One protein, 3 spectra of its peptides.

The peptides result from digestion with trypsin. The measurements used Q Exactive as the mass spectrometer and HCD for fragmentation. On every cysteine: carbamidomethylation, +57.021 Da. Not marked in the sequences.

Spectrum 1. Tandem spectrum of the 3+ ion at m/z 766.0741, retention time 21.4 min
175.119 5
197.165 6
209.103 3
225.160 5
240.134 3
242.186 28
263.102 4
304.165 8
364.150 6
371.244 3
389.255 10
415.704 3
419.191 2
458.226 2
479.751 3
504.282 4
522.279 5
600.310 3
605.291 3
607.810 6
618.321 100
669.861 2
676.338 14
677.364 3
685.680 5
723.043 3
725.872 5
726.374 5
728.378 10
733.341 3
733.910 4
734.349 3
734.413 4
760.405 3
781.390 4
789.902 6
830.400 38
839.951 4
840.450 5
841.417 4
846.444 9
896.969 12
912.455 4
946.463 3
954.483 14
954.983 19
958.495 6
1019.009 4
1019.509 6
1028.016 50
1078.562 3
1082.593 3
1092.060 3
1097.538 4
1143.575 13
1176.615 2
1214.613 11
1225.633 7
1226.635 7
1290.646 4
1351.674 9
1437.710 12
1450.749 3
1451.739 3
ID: LKFDTLQVHAGQKPDPTTGSR - 0.99
Fragment annotation: 618.32 y6, 1028.02 y19(2+), 830.40 y8, 242.19 b2, 954.98 y18(2+) iso1, 954.48 y18(2+), 676.34 y13(2+), 1143.58 y11, 896.97 y17(2+), 1214.61 y12, 728.38 y20(3+), 389.26 b3, 1351.67 y13, 846.44 y16(2+), 789.90 y15(2+), 1019.51 y19-NH3(2+), 958.50 y9, 607.81 y12(2+), 364.15 int FDT, 840.45 b15(2+) iso1, 726.37 y14(2+) iso1, 725.87 y14(2+), 225.16 b2-NH3, 175.12 y1, 685.68 y19(3+), 504.28 b4, 734.41 b13(2+) iso1, 263.10 int FD, 733.91 b13(2+), 839.95 b15(2+), 1019.01 y19-H2O(2+), 781.39 y15-NH3(2+), 1082.59 b9, 415.70 y8(2+), 479.75 y9(2+), 600.31 y6-H2O, 209.10 int HA, 371.24 b3-H2O, 1450.75 y14, 1092.06 y20(2+), 733.34 y7, 669.86 b12(2+), 458.23 int DTLQ

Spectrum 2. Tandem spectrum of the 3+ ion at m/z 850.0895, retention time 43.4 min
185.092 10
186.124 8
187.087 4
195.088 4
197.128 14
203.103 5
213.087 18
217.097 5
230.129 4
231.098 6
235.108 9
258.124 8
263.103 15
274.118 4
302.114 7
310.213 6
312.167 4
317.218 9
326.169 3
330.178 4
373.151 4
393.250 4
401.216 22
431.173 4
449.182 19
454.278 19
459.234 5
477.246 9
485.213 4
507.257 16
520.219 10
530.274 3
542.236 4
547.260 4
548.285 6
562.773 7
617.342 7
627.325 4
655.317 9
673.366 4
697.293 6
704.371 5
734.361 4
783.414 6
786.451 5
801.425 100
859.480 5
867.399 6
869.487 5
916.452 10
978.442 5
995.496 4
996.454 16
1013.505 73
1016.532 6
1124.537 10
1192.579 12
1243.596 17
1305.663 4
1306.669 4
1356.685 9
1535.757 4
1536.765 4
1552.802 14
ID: FDWAGSGKFPVLTEPDPSYHGLK - 0.99
Fragment annotation: 801.43 y7, 1013.51 y9, 401.22 y7(2+), 449.18 b3, 454.28 y4, 213.09 int PD, 1243.60 y11, 507.26 y9(2+), 996.45 b9, 263.10 b2, 197.13 int PV, 1552.80 y14, 1192.58 b11, 520.22 b4, 1124.54 y10-H2O, 185.09 int PS, 916.45 y8, 235.11 a2, 1356.69 y12, 317.22 y3, 655.32 int PSYHGL, 186.12 int GK, 258.12 int WA, 302.11 int DW, 617.34 y5, 562.77 y10-H2O(2+), 783.41 y7-H2O, 231.10 int TE, 697.29 int PDPSYH, 310.21 int PVL, 704.37 y6, 978.44 b9-H2O, 203.10 int TE-CO, 485.21 int PSYH, 330.18 int GSGK, 274.12 int DW-CO, 230.13 int WA-CO, 547.26 b10(2+), 542.24 int PSYHG, 195.09 int HG, 1306.67 b12 iso1, 1536.77 b14 iso1, 373.15 int DWA, 995.50 y9-H2O, 1305.66 b12, 1535.76 b14, 431.17 b3-H2O

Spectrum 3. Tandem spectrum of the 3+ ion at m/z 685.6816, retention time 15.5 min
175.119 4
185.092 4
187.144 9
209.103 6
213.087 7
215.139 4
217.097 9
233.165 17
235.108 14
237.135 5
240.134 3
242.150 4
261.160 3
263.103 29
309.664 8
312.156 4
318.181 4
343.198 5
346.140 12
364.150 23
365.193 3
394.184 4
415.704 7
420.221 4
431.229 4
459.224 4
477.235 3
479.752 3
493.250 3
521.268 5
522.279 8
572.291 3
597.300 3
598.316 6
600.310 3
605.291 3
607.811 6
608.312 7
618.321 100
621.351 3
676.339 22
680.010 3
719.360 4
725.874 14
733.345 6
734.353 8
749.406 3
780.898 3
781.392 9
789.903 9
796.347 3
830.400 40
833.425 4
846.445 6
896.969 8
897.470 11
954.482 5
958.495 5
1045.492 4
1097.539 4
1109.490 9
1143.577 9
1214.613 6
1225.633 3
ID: FDTLQVHAGQKPDPTTGSR - 0.99
Fragment annotation: 618.32 y6, 830.40 y8, 263.10 b2, 364.15 b3, 676.34 y13(2+), 725.87 y14(2+), 235.11 a2, 346.14 b3-H2O, 897.47 y17(2+) iso1, 789.90 y15(2+), 781.39 y15-NH3(2+), 1143.58 y11, 187.14 int TL-CO, 896.97 y17(2+), 309.66 y6(2+), 415.70 y8(2+), 213.09 int PD, 608.31 y12(2+) iso1, 1214.61 y12, 607.81 y12(2+), 846.45 y16(2+), 209.10 int HA, 598.32 y17(3+), 733.35 y7, 954.48 y18(2+), 343.20 int TLQ, 521.27 y5, 958.50 y9, 237.14 int VH, 420.22 y4, 1097.54 b10, 459.22 b4-H2O, 394.18 int HAGQ, 242.15 int LQ, 175.12 y1, 215.14 int TL, 185.09 int PD-CO, 719.36 b13(2+), 780.90 y15-H2O(2+), 479.75 y9(2+), 572.29 y11(2+), 605.29 b5, 365.19 int QVH, 680.01 parent-NH3(3+), 600.31 y6-H2O, 477.24 b4, 1225.63 b11

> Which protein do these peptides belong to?
O-acetylhomoserine/O-acetylserine sulfhydrylase (Cthe_1842, A3DGI4, Acetivibrio thermocellus).

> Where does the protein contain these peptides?
LKFDTLQVHAGQKPDPTTGSR (6-26), FDTLQVHAGQKPDPTTGSR (8-26), FDWAGSGKFPVLTEPDPSYHGLK (228-250).

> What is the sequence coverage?
10% (44 of 430 residues).